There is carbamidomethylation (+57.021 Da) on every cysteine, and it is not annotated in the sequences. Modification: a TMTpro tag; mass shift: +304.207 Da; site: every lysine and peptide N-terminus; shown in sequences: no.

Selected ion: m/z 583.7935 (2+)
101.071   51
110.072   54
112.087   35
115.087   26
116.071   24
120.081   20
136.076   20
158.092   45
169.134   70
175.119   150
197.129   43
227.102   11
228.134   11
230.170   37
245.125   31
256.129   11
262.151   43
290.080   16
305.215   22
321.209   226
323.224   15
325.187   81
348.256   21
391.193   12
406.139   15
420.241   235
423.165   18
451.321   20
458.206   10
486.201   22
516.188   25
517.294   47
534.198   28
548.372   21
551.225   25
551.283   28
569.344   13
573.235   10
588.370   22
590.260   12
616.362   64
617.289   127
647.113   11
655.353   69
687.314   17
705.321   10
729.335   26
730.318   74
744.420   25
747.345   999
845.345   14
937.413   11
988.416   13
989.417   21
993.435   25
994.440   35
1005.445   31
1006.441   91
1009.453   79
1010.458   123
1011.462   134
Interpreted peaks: no assignments
Peptide call: no reliable match

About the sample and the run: Material from Homo sapiens was analysed. Conditions of this sample: strain: PC3; fraction: 17. The peptides come from proteins digested with trypsin. Spectra from Q Exactive, fragmentation method HCD.